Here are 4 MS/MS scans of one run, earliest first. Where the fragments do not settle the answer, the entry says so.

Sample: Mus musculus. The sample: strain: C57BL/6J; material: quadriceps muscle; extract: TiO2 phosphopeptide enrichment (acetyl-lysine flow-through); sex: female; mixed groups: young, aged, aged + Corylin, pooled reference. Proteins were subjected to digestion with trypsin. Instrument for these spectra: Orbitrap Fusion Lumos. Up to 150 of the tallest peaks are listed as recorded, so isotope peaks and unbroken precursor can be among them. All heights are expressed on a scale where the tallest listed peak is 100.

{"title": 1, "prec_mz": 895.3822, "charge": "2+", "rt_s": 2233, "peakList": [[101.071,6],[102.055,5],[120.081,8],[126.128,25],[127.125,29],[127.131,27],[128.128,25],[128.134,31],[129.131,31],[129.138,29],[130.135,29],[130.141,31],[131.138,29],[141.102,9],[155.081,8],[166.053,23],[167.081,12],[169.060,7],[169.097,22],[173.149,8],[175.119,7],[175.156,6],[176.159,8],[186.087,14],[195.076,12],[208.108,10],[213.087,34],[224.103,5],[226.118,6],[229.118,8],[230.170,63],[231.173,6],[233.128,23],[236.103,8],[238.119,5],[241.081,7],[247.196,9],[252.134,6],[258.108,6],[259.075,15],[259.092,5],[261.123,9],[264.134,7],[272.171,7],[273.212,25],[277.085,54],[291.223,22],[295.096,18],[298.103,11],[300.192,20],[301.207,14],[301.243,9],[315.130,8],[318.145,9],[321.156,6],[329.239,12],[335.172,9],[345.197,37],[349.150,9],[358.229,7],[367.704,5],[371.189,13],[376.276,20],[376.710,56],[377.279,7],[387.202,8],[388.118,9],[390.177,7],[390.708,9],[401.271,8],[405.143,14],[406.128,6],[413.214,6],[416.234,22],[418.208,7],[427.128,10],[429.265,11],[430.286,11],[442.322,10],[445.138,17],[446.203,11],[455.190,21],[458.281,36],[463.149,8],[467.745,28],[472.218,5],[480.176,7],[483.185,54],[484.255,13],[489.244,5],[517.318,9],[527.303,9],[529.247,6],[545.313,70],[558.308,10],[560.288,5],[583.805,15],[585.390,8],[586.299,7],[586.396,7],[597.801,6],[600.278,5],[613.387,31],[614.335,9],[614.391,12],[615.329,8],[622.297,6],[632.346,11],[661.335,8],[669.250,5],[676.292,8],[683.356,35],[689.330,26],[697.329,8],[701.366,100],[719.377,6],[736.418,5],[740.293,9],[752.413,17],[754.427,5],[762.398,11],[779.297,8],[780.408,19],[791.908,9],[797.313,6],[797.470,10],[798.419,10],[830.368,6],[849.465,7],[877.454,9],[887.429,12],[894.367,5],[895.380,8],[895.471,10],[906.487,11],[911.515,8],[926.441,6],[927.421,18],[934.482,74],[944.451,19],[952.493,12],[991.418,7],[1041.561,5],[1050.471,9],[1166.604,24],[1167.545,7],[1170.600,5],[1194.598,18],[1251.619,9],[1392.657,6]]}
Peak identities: y1 = 166.053 | y2 = 295.096 | y4 = 480.176 | y6 = 740.293 | y7 = 797.313 | y9 = 991.418 | b1 = 345.197 | b2 = 458.281 | b3 = 545.313 | b4 = 632.346 | b8 = 1050.471 | y2-H2O = 277.085 | y3-H2O = 405.143 | y3-NH3 = 406.128 | y4-NH3 = 463.149 | y6-CH4SO = 676.292 | y7-H2O = 779.297 | y8-CH4SO = 830.368 | y9-CH4SO = 927.421 | b3-H2O = 527.303 | b4-H2O = 614.335 | b5-H3PO4 = 701.366 | b6-H3PO4 = 798.419 | b8-H3PO4 = 952.493 | a2 = 430.286 | a3 = 517.318 | parent²⁺ = 895.380 | internal PPG = 252.134 | internal GQE = 315.130 | internal GPY = 318.145 | internal YGQ = 349.150 | internal PYGQ = 446.203 | internal PGPYG = 472.218 | internal PGPYGQ = 600.278 | imm Q = 101.071 | imm E = 102.055 | cleaved tag = 230.170 | reporter = 126.128 | reporter = 127.125 | reporter = 127.131 | reporter = 128.128 | reporter = 128.134 | reporter = 129.131 | reporter = 129.138 | reporter = 130.135 | reporter = 130.141 | reporter = 131.138 | cleaved tag+i = 231.173
What it could be:
#1 [TMT6plex]-DLSSS[Phospho]PPGPYGQEM[Oxidation] [firm]
Theoretical neutral mass: 1788.7480 Da
Precursor error: +1.0 ppm
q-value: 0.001
Protein's organism: Mus musculus
Precursor neutral mass: 1788.750 Da

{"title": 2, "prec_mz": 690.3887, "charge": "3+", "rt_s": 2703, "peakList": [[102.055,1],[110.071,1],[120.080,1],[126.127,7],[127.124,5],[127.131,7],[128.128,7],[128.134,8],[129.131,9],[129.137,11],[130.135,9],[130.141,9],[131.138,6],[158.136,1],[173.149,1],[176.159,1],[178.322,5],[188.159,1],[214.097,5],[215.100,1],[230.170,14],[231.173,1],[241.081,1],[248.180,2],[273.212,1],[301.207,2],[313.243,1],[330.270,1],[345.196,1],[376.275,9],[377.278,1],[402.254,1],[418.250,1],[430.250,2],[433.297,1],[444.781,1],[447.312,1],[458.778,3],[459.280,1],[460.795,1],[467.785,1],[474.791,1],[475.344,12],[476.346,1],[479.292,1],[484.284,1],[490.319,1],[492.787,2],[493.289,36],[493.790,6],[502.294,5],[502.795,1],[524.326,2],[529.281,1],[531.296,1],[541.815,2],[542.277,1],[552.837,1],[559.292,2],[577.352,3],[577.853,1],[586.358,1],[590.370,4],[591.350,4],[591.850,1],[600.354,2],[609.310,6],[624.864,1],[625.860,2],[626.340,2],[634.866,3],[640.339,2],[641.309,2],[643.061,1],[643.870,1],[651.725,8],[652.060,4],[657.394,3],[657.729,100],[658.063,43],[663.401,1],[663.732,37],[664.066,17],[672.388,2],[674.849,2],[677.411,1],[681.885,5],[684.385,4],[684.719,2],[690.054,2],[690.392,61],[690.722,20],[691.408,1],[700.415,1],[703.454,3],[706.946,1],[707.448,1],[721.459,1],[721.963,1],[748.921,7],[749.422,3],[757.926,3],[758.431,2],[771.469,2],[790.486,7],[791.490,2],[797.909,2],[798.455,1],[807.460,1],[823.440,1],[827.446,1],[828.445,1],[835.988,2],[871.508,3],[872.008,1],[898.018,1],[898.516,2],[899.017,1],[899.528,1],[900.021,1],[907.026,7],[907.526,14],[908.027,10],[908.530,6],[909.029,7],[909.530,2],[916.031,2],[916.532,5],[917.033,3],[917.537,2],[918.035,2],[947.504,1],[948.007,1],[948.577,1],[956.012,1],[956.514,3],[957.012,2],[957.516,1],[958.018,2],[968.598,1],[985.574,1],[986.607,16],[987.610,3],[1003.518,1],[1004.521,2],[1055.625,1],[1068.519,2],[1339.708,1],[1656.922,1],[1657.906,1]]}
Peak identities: y1 = 376.275 | y2 = 475.344 | y3 = 590.370 | y4 = 703.454 | b1 = 301.207 | b2 = 430.250 | b3 = 559.292 | b4²⁺ = 458.778 | b5²⁺ = 502.294 | b7²⁺ = 600.354 | b10²⁺ = 797.909 | y7-H3PO4 = 968.598 | y8-H3PO4 = 1055.625 | y9-H3PO4²⁺ = 706.946 | y10-H3PO4²⁺ = 771.469 | y11-H3PO4²⁺ = 835.988 | b5-H2O = 985.574 | b5-H2O²⁺ = 493.289 | b6-H2O²⁺ = 541.815 | b7-H2O²⁺ = 591.350 | b8-H3PO4²⁺ = 634.866 | b8-H2O²⁺ = 674.849 | b10-H3PO4²⁺ = 748.921 | b11-H3PO4²⁺ = 798.455 | a1 = 273.212 | a2 = 402.254 | a3 = 531.296 | parent-H3PO4³⁺ = 657.729 | parent-H2O³⁺ = 684.385 | internal N[Deamidated]V = 215.100 | imm E = 102.055 | cleaved tag = 230.170 | reporter = 126.127 | reporter = 127.124 | reporter = 127.131 | reporter = 128.128 | reporter = 128.134 | reporter = 129.131 | reporter = 129.137 | reporter = 130.135 | reporter = 130.141 | reporter = 131.138 | cleaved tag+i = 231.173 | y1+i = 377.278 | b4²⁺+i = 459.280 | y2+i = 476.346 | b5-H2O²⁺+i = 493.790 | b5²⁺+i = 502.795 | b7-H2O²⁺+i = 591.850 | parent-H3PO4³⁺+i = 658.063 | parent-H2O³⁺+i = 684.719 | y9-H3PO4²⁺+i = 707.448 | b10-H3PO4²⁺+i = 749.422
What it could be:
#1 [TMT6plex]-AEEK[TMT6plex]SPVS[Phospho]IN[Deamidated]VK[TMT6plex] [good]
Theoretical neutral mass: 2068.1426 Da
Precursor error: +0.8 ppm
Protein's organism: Mus musculus
Precursor neutral mass: 2068.144 Da

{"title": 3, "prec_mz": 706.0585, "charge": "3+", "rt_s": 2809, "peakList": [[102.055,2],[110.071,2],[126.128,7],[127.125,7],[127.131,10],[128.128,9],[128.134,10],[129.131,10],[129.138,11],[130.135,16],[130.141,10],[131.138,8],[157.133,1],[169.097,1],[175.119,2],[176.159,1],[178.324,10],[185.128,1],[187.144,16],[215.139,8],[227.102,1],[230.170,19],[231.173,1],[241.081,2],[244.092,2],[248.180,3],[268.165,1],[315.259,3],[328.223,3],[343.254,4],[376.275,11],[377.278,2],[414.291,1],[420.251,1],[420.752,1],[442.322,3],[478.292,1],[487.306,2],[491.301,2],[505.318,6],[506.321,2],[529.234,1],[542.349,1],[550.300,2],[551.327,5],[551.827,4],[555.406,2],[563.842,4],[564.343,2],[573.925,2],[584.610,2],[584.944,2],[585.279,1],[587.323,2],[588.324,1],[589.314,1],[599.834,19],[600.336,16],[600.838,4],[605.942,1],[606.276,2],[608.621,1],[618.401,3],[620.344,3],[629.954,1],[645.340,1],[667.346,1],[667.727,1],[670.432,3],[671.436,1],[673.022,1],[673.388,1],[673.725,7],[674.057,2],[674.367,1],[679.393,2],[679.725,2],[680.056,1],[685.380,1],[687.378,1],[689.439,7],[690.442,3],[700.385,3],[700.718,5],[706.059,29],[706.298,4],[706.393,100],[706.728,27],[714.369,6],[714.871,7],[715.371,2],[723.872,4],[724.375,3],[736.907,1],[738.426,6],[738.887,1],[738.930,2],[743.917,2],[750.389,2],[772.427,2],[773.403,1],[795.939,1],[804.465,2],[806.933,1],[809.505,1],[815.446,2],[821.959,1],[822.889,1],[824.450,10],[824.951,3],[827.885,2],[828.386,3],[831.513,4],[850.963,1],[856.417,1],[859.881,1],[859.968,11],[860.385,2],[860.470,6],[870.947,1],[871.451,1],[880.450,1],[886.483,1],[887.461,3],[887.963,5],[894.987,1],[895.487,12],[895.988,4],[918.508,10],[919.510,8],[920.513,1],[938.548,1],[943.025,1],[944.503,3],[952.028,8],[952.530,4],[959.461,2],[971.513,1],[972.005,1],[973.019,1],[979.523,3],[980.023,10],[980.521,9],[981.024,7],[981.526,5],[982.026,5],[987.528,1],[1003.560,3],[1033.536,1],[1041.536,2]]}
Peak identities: y1 = 376.275 | y2 = 505.318 | y3 = 618.401 | y4 = 689.439 | y5 = 804.465 | y6 = 918.508 | y7 = 1033.536 | y10²⁺ = 723.872 | y13²⁺ = 887.461 | b1 = 343.254 | b2 = 442.322 | b3 = 555.406 | b4 = 670.432 | b6²⁺ = 478.292 | b8²⁺ = 599.834 | b10²⁺ = 714.369 | b13²⁺ = 870.947 | y2-H2O = 487.306 | y10-H2O²⁺ = 714.871 | b5-NH3 = 809.505 | b6-NH3 = 938.548 | a1 = 315.259 | parent-NH3³⁺ = 700.385 | parent³⁺ = 706.059 | internal DREQ = 529.234 | imm E = 102.055 | cleaved tag = 230.170 | reporter = 126.128 | reporter = 127.125 | reporter = 127.131 | reporter = 128.128 | reporter = 128.134 | reporter = 129.131 | reporter = 129.138 | reporter = 130.135 | reporter = 130.141 | reporter = 131.138 | cleaved tag+i = 231.173 | y1+i = 377.278 | y2+i = 506.321 | b8²⁺+i = 600.336 | b8²⁺+2i = 600.838 | b4+i = 671.436 | y4+i = 690.442 | parent-NH3³⁺+i = 700.718 | y10-H2O²⁺+i = 715.371 | y10²⁺+i = 724.375 | b13²⁺+i = 871.451 | y13²⁺+i = 887.963 | y6+i = 919.510 | y6+2i = 920.513
What it could be:
#1 [TMT6plex]-IVIDREQN[Deamidated]NDALEK[TMT6plex] [firm]
Theoretical neutral mass: 2115.1577 Da
Precursor error: -1.9 ppm
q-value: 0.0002
Protein's organism: Mus musculus
Precursor neutral mass: 2115.154 Da

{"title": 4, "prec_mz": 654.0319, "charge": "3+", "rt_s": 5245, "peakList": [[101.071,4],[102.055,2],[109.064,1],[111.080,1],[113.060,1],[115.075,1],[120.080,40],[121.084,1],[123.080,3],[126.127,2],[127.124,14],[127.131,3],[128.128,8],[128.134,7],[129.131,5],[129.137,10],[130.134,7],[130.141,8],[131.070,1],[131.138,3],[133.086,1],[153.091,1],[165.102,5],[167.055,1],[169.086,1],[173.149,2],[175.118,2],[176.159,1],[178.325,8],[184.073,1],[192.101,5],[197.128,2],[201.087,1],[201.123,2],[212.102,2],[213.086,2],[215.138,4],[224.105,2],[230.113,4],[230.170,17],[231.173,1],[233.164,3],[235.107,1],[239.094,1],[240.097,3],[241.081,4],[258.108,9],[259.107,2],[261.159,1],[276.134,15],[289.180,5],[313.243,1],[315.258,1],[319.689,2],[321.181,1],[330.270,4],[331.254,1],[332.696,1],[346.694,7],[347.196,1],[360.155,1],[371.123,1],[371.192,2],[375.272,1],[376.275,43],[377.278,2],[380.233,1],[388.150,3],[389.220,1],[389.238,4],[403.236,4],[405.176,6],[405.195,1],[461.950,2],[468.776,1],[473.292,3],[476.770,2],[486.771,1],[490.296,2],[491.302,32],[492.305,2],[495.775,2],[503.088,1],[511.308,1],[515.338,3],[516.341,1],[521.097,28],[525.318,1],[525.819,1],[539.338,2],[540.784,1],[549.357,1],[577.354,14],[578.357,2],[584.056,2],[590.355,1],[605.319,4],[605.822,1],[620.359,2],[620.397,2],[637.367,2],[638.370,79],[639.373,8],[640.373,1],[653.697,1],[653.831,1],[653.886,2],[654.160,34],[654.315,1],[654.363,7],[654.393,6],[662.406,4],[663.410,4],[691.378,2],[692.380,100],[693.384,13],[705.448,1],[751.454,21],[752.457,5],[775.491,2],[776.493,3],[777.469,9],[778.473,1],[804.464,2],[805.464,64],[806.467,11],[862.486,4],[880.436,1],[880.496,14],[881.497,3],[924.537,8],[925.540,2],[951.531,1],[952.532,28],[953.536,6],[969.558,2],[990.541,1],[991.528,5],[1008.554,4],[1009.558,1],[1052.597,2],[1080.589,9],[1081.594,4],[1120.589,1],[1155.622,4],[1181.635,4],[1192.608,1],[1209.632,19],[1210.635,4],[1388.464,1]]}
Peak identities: y1 = 376.275 | y2 = 491.302 | y3 = 638.370 | y3²⁺ = 319.689 | y4 = 751.454 | y5 = 880.496 | y6 = 1008.554 | y7 = 1155.622 | b2 = 577.354 | b2²⁺ = 289.180 | b3 = 692.380 | b3²⁺ = 346.694 | b4 = 805.464 | b4²⁺ = 403.236 | b5 = 952.532 | b5²⁺ = 476.770 | b6 = 1080.589 | b7 = 1209.632 | b7²⁺ = 605.319 | y2-H2O = 473.292 | y3-H2O = 620.359 | y5-H2O = 862.486 | y6-H2O = 990.541 | y6-NH3 = 991.528 | y6-H2O²⁺ = 495.775 | b7-NH3 = 1192.608 | a2 = 549.357 | a4 = 777.469 | a5 = 924.537 | a6 = 1052.597 | a7 = 1181.635 | internal QE-CO = 230.113 | internal IF-CO = 233.164 | internal QE-H2O = 240.097 | internal QE = 258.108 | internal IF = 261.159 | internal FQ = 276.134 | internal QEI = 371.192 | internal IFQ = 389.220 | internal FQE = 405.176 | imm Q = 101.071 | imm E = 102.055 | imm F = 120.080 | cleaved tag = 230.170 | reporter = 126.127 | reporter = 127.124 | reporter = 127.131 | reporter = 128.128 | reporter = 128.134 | reporter = 129.131 | reporter = 129.137 | reporter = 130.134 | reporter = 130.141 | reporter = 131.138 | imm F+i = 121.084 | cleaved tag+i = 231.173 | b3²⁺+i = 347.196 | y1+i = 377.278 | y2+i = 492.305 | b2+i = 578.357 | b7²⁺+i = 605.822 | y3+i = 639.373 | y3+2i = 640.373 | b3+i = 693.384 | y4+i = 752.457 | a4+i = 778.473 | b4+i = 806.467 | y5+i = 881.497 | a5+i = 925.540 | b5+i = 953.536 | y6+i = 1009.558 | b6+i = 1081.594 | b7+i = 1210.635
What it could be:
#1 [TMT6plex]-FK[Lactyl]DIFQEIFDK[TMT6plex] [fair]
Precursor neutral mass: 1959.074 Da